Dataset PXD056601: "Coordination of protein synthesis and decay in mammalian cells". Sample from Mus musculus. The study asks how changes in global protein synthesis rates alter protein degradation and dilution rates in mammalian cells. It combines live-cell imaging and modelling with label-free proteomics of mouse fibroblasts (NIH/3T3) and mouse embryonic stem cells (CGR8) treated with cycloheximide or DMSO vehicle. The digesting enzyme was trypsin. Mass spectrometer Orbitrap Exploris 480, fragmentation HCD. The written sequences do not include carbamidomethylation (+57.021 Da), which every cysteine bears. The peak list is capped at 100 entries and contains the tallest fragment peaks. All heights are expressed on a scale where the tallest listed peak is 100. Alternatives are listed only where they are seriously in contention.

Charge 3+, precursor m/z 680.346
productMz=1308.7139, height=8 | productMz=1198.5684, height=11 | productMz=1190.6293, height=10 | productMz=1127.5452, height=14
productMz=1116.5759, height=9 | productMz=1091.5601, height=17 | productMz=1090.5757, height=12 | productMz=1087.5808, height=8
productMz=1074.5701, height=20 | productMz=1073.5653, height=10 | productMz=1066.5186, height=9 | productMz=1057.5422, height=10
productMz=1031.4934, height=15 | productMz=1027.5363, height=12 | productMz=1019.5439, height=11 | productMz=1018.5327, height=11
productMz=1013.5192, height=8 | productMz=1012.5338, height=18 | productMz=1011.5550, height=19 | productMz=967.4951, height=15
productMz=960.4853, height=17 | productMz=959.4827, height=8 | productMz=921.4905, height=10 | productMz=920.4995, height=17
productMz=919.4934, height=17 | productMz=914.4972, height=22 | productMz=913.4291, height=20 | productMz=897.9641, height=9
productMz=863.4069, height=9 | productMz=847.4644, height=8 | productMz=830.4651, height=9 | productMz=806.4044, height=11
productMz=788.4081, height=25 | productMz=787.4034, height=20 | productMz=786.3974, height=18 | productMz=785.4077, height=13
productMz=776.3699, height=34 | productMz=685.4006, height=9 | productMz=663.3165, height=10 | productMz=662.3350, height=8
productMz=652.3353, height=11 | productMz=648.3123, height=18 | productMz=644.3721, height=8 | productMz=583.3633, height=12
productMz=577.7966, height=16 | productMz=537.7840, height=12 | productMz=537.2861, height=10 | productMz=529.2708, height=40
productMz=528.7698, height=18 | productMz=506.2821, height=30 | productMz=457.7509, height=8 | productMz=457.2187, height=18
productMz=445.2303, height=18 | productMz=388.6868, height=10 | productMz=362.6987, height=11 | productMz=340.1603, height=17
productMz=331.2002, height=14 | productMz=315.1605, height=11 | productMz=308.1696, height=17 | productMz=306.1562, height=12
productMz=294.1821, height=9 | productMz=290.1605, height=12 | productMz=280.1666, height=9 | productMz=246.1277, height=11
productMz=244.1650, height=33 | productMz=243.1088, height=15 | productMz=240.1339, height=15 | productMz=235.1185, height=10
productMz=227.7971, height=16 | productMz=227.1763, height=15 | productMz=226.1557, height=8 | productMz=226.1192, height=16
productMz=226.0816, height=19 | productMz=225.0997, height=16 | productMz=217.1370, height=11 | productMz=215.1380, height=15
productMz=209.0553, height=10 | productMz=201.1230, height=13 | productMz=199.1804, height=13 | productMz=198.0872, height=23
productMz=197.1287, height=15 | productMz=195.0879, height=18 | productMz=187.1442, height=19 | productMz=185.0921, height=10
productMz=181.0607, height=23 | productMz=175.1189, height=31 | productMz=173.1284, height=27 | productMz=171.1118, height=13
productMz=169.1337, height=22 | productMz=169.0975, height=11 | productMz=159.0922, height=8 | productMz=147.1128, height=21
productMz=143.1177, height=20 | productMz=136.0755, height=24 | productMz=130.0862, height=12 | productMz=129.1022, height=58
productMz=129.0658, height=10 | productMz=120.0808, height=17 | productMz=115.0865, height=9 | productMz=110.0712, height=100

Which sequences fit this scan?
HGIHPSLVADVHQYFYR - secure, 99%

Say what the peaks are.
m/z 175.1189: y1
m/z 648.3123: y4
m/z 776.3699: y5
m/z 388.6868: y5++
m/z 913.4291: y6
m/z 457.2187: y6++
m/z 1198.5684: y9
m/z 195.0879: b2
m/z 308.1696: b3
m/z 445.2303: b4
m/z 315.1605: b6++
m/z 1027.5363: b10
m/z 290.1605: b3-H2O
m/z 306.1562: b6-H2O++
m/z 362.6987: b7-H2O++
m/z 110.0712: imm(H)
m/z 120.0808: imm(F)
m/z 136.0755: imm(Y)